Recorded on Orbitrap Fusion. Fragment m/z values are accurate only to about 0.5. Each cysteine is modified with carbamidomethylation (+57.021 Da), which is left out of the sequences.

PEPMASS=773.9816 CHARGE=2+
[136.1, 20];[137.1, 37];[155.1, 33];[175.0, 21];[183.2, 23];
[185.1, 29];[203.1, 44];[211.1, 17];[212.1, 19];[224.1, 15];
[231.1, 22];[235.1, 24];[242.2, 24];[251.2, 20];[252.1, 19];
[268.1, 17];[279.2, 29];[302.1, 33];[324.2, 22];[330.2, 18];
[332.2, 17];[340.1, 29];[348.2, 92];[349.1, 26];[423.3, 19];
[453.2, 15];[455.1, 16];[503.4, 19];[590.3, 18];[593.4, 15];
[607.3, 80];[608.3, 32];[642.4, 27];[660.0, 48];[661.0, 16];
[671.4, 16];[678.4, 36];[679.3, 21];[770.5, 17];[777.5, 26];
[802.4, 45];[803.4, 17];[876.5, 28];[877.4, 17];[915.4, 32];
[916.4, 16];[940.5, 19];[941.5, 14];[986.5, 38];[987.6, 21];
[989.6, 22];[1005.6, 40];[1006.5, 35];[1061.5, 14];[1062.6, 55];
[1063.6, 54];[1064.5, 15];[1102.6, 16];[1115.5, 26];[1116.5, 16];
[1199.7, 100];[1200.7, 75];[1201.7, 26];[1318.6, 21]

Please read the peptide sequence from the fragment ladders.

The neutral mass of the precursor (m/z 773.9816, 2+) is 1545.949 Da.

Start at 19.018 (water plus a proton) and follow the y series from the C-terminus:
y? 155.1: +136.1 = an unread stretch
y? 268.1: +113.0 = L/I
y? 607.3: +339.2 = an unread stretch
y? 678.4: +71.1 = A
y? 777.5: +99.1 = V
y? 876.5: +99.0 = V
y? 989.6: +113.1 = L/I
y? 1102.6: +113.0 = L/I
y? 1199.7: +97.1 = P
MH+ exceeds the last y ion by 347.3, corresponding to an unread stretch

b ladder, read from the N-terminal end, beginning with a proton (1.007):
b2 211.1: +210.1 = tentatively L/I + P, order unknown
b3 348.2: +137.1 = H
b? 671.4: +323.2 = tentatively C(+57.02) + Y, or H + W, order unknown
b? 770.5: +99.1 = V
b? 940.5: +170.0 = tentatively A + V, or G + L/I, order unknown

The steps fix [210.1]HPLLVVA[339.2]L[136.1], where a mass stands for residues that they leave open. Mass does not tell L from I, so L stands for either.

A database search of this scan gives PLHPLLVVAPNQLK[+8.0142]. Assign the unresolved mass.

Gap 210.1 -> PL (210.137)
Gap 339.2 -> PNQ (339.154)
Gap 136.1 -> K[+8.0142] (136.109)
Whole peptide: calculated 1545.949 Da, measured 1545.949.

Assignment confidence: 0.99
Matched peaks: 137.1 (y1-H2O) | 155.1 (y1) | 183.2 (a2) | 211.1 (b2) | 251.2 (y2-NH3) | 268.1 (y2) | 330.2 (b3-H2O) | 348.2 (b3) | 590.3 (y5-NH3) | 607.3 (y5) | 608.3 (y5 M+1) | 671.4 (b6) | 678.4 (y6) | 770.5 (b7) | 777.5 (y7) | 876.5 (y8) | 877.4 (y8 M+1) | 940.5 (b9) | 941.5 (b9 M+1) | 989.6 (y9) | 1102.6 (y10) | 1199.7 (y11) | 1200.7 (y11 M+1)